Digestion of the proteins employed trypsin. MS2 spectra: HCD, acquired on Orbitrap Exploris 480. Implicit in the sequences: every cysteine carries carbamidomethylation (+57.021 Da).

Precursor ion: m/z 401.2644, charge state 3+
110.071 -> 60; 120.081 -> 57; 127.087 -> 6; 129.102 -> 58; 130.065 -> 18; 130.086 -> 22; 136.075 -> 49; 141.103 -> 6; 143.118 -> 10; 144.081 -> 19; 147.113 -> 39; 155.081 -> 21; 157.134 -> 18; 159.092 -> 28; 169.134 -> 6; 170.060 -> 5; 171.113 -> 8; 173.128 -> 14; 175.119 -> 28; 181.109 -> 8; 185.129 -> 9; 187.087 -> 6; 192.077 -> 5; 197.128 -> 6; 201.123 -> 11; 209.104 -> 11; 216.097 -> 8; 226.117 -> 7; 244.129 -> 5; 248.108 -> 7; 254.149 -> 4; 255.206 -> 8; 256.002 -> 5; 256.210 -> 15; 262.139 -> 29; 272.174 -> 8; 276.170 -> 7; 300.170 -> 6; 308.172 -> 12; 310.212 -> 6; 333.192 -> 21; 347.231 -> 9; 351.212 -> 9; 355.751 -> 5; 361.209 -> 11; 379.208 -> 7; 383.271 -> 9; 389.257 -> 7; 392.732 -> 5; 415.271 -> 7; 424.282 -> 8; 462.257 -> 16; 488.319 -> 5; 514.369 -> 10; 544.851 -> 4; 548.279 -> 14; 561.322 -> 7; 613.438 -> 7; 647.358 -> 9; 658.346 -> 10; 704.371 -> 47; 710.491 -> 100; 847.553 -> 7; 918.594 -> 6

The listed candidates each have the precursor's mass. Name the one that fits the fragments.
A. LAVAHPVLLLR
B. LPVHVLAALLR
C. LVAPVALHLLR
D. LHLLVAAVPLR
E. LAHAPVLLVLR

LAVAHPVLLLR, listed as A. Matched b and y ions by option: 10 for A, 3 for B, 3 for C, 2 for D and 4 for E.

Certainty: 99%
Matched peaks: 110.071 imm. H, 157.134 a(2), 175.119 y(1), 185.129 b(2), 308.172 internal VAH, 310.212 internal PVL, 347.231 y(6)-NH3++, 355.751 y(6)++, 379.208 internal AVAH, 424.282 y(7)++, 514.369 y(4), 544.851 y(10)++, 613.438 y(5), 710.491 y(6), 847.553 y(7), 918.594 y(8)